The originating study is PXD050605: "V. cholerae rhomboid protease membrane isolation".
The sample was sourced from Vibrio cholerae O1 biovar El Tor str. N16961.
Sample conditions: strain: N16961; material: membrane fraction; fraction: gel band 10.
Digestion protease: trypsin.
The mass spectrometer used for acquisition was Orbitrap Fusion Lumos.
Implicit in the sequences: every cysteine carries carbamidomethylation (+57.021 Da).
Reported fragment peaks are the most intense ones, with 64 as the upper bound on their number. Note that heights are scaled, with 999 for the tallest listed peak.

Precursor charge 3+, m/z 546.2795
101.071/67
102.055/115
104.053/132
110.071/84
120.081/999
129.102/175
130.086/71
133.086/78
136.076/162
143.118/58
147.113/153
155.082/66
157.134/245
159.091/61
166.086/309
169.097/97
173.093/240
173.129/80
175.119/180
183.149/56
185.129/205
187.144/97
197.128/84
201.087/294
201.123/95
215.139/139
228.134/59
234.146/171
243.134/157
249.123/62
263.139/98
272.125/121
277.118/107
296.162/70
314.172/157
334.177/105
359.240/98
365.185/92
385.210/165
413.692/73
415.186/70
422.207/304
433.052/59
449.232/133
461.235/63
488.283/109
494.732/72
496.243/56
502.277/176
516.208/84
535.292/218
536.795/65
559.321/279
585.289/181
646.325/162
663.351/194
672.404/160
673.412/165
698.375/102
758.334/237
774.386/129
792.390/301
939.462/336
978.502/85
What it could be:
1) AELAEALFEQLGMSK (prob. 0.99)
Precursor error: -0.7 ppm; Share of listed intensity explained: 62%; Bond coverage: 12 of 14; Protein: Integration host factor subunit alpha (ihfA, Q9KSN4); Residues: 6-20; Neutral mass: 1635.817 Da
Peak annotations: 147.11 [y1], 234.15 [y2], 365.19 [y3], 422.21 [y4], 535.29 [y5], 663.35 [y6], 792.39 [y7], 939.46 [y8], 201.09 [b2], 314.17 [b3], 385.21 [b4], 585.29 [b6], 698.38 [b7], 129.10 [y1-H2O], 130.09 [y1-NH3], 646.33 [y6-NH3], 774.39 [y7-H2O], 296.16 [b3-H2O], 496.24 [b5-H2O], 173.09 [a2], 157.13 [int. LA-CO], 185.13 [int. LA], 215.14 [int. EL-CO], 243.13 [int. EL], 249.12 [int. FE-CO], 272.13 [int. AEA], 277.12 [int. FE], 101.07 [Imm-Q], 102.06 [Imm-E], 104.05 [Imm-M], 120.08 [Imm-F]